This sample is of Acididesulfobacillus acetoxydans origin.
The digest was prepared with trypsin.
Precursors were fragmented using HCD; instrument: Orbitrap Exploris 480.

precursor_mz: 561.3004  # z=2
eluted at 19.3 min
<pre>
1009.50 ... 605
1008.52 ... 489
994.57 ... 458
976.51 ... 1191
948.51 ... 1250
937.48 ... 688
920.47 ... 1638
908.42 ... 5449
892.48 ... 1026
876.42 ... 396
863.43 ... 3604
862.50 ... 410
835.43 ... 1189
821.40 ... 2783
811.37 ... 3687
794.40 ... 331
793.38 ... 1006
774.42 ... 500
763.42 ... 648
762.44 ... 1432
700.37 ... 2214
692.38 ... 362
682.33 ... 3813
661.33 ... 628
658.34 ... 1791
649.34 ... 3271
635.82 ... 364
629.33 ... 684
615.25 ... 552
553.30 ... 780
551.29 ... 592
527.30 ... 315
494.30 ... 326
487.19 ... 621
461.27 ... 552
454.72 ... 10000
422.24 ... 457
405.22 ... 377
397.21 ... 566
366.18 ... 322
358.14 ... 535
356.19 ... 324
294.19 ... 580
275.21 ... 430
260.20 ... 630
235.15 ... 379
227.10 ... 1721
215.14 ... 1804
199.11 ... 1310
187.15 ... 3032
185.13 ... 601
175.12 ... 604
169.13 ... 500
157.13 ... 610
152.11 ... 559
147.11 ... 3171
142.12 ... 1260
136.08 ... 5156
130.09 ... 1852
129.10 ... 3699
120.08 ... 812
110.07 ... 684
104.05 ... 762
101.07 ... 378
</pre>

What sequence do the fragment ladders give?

The neutral mass is 1120.586 Da for the 2+ precursor at m/z 561.3004.

We read the y series from the C-terminus, starting from water plus a proton (19.018):
y1 147.11: +128.09 = K
y2 294.19: +147.08 = F
y? 661.33: +367.14 = a gap, not read here
y? 774.42: +113.09 = L/I
y? 937.48: +163.06 = Y
y? 1008.52: +71.04 = A
End of the y ladder to MH+: 113.07 = L/I

For the b series, read from the N-terminus and start from a proton (1.007):
b2 185.13: +184.12 = possibly A + L/I (order not shown)
b4 461.27: +276.14 = possibly L/I + Y (order not shown)

Reading, N- to C-terminus: LAYL<gap 367.14>FK (unresolved stretches are given as masses). Leu and Ile weigh the same, so both are written L.

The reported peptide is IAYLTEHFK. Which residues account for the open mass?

Gap 367.14 -> TEH (367.149)
Peptide mass: 1120.592 Da (calculated).

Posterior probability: 0.90
Peaks accounted for: y1 +K = 147.11; y2 +F = 294.19; y5 +TEH = 661.33; y6 +L = 774.42; y7 +Y = 937.48; y8 +A = 1008.52; b2 +IA = 185.13; b4 +YL = 461.27; y1-H2O = 129.10; y1-NH3 = 130.09; y7-NH3 = 920.47; a2 = 157.13; imm H = 110.07; imm F = 120.08; imm Y = 136.08
Looks chimeric with: RETLEAYIK/2 at m/z 561.81, with y2 = 260.20; y4 = 494.30; b5 = 629.33; b6 = 700.37; b7 = 863.43; b8 = 976.51